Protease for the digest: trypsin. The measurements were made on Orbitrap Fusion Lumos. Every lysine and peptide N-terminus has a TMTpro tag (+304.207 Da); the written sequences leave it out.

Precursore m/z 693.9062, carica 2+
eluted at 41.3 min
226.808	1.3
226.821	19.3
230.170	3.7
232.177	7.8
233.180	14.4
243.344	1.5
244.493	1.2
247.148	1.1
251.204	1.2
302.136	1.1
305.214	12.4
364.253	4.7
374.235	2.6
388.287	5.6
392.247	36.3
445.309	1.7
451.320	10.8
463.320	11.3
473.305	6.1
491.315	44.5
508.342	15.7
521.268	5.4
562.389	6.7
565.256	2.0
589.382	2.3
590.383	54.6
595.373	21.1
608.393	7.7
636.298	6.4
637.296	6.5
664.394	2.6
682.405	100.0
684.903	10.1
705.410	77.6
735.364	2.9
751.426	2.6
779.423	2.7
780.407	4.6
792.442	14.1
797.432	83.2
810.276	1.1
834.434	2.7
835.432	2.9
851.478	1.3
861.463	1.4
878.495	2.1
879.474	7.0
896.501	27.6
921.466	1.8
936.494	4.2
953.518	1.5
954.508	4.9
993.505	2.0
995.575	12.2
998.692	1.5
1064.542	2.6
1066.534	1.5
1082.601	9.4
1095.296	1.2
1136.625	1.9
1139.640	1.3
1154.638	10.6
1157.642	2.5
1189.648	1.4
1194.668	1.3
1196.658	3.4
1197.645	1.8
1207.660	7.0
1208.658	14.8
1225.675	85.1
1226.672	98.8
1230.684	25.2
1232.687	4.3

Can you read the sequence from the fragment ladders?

The 2+ precursor ion, m/z 693.9062, has neutral mass 1385.798 Da.

y ladder (C-terminus first), start = water + proton (19.018):
y1 451.320: +432.302 = K(+304.21)
y2 508.342: +57.022 = G
y3 595.373: +87.031 = S
y4 682.405: +87.032 = S
y5 797.432: +115.027 = a mass that would fit D
y6 896.501: +99.069 = V
y7 995.575: +99.074 = V
Last y ion to whole peptide (MH+): 391.23 = S with the terminal +304.21

b-ion ladder, read starting at the N-terminus, from a single proton (1.007):
b1 392.247: +391.240 = S with the terminal +304.21
b2 491.315: +99.068 = V
b3 590.383: +99.068 = V
b4 705.410: +115.027 = a mass that would fit D
b5 792.442: +87.032 = S
b6 879.474: +87.032 = S
b7 936.494: +57.020 = G
From: last b ion; to: whole peptide (MH+ - H2O); difference: 432.30 = K(+304.21)

Combined: SVV[115.027 Da]SSGK. These steps give only the mass of each gap.

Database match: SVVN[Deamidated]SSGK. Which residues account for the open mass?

N[Deamidated] weighs 115.027, for the gap of 115.027.
Calculated mass 1385.801 Da; observed 1385.798 Da.

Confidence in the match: confident
Matched peaks: y4 at 682.405, y5 at 797.432, b4 at 705.410, b3 at 590.383, b2 at 491.315, b1 at 392.247, y6 at 896.501, y3 at 595.373, y2 at 508.342, b5 at 792.442, cleaved tag at 305.214, y7 at 995.575, a2 at 463.320, y1 at 451.320, prec-H2O^2 at 684.903, b6 at 879.474, a3 at 562.389, b2-H2O at 473.305, a1 at 364.253, y5-NH3 at 780.407, b7 at 936.494, y5-H2O at 779.423, y4-H2O at 664.394, y6-H2O at 878.495, b6-H2O at 861.463, a6 at 851.478, VN[Deamidated]S internal at 302.136